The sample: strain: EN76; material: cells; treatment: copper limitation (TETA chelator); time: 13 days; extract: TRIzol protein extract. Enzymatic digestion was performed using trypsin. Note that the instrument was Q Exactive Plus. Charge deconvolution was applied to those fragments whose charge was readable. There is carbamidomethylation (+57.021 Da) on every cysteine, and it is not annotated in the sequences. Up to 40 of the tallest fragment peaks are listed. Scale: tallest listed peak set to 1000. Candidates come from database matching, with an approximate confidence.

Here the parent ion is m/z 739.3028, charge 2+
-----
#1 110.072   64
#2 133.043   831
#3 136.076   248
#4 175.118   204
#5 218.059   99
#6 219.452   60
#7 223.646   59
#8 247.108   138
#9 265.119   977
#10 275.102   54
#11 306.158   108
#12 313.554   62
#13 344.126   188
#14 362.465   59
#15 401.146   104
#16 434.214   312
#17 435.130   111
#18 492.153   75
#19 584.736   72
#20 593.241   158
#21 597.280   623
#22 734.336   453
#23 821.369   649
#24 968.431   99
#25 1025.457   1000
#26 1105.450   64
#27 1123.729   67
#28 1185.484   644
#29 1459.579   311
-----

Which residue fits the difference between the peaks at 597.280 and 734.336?
The spacing comes out at 137.056. That corresponds to histidine (H), residue mass 137.059.

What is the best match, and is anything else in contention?
EYCGFSHYQMR (prob. 0.99)

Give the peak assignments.
175.118 y1, 306.158 y2, 434.214 y3, 597.280 y4, 734.336 y5, 821.369 y6, 968.431 y7, 1025.457 y8, 1185.484 y9, 593.241 y9++, 584.736 y9-NH3++, 275.102 b2-H2O, 435.130 b3-H2O, 492.153 b4-H2O, 265.119 a2, 218.059 CG internal, 110.072 imm H, 133.043 imm C(cam), 136.076 imm Y

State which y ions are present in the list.
y1, y2, y3, y4, y5, y6, y7, y8 and y9.

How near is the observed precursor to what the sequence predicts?
Theoretical m/z = 739.3030, thus error = -0.3 ppm.